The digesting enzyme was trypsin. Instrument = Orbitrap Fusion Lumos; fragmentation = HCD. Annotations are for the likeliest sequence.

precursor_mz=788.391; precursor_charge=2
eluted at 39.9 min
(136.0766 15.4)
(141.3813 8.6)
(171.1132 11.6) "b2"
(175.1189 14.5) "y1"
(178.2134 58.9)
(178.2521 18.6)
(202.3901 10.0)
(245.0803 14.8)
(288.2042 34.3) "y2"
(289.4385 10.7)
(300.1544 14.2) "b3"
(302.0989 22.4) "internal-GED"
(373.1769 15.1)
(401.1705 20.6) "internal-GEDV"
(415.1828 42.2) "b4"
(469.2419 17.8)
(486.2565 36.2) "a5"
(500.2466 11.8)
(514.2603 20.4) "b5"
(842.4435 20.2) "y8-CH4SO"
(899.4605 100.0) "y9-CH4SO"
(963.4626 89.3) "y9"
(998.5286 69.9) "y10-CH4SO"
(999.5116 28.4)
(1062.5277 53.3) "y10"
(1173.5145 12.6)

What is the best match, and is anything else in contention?
LGEDVVGGGLEM[Oxidation]DLR (0.99)